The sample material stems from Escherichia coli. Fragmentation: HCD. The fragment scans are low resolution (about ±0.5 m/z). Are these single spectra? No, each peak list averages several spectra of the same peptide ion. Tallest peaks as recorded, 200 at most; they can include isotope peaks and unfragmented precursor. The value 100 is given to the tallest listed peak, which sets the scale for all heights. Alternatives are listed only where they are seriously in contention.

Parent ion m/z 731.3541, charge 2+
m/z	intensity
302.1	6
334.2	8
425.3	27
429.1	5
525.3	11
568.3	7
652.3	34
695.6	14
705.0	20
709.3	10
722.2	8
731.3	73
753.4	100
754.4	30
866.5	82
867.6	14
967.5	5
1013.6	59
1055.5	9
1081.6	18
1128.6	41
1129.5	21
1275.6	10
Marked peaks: 334.2 -> b3+, 425.3 -> y3+, 568.3 -> a5+, 652.3 -> y5+, 709.3 -> b6+, 722.2 -> precursor-H2O++, 753.4 -> y6+, 754.4 -> y6+ isotope, 866.5 -> y7+, 867.6 -> y7+ isotope, 1013.6 -> y8+, 1128.6 -> y9+, 1129.5 -> y9+ isotope, 1275.6 -> y10+
Possible sequences: {"ADFDFLTQVYSR": "very high"}
Elemental formula: C67H96N16O21; Calculated mass: 1460.6936 Da; Bonds covered: 7 of 11; From protein: Probable diguanylate cyclase DgcF (dgcF, P76147); Position in protein: 146-157